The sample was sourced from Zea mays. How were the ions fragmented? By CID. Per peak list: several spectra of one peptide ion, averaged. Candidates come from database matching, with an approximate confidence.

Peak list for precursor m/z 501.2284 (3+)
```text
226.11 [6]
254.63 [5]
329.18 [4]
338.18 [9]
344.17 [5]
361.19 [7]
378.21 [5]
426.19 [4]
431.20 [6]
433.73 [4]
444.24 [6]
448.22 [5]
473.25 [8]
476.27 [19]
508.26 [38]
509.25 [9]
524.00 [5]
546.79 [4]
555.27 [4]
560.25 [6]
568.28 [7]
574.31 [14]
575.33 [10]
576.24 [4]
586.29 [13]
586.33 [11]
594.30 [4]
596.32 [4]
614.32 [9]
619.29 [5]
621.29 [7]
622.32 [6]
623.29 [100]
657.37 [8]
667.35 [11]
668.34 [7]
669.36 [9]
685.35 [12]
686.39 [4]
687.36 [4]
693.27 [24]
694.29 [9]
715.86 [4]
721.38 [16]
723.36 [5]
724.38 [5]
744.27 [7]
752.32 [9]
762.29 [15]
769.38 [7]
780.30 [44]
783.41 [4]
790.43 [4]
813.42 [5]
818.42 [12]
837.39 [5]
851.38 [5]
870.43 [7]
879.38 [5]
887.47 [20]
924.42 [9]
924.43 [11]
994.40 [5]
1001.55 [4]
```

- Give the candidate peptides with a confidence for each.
  ERYEDSVDFWR, probability 99%

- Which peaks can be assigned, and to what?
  {"y3²⁺": 254.63, "y2-NH3": 344.17, "y2": 361.19, "b3-H2O": 431.20, "y3": 508.26, "y3 iso1": 509.25, "b4-H2O": 560.25, "y4": 623.29, "b5": 693.27, "a6": 752.32, "b6-H2O": 762.29, "b6": 780.30, "a7": 851.38, "b7": 879.38, "y7": 924.42, "b8": 994.40}

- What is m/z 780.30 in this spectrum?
  m/z 780.30: b6, the first 6 residues (ERYEDS), charge 1+.

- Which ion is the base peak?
  The identity of the m/z 623.29 peak is y4: the last 4 residues (DFWR), charge 1+.

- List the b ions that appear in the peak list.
  b5, b6, b7 and b8.

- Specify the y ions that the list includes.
  y2, y3, y4 and y7.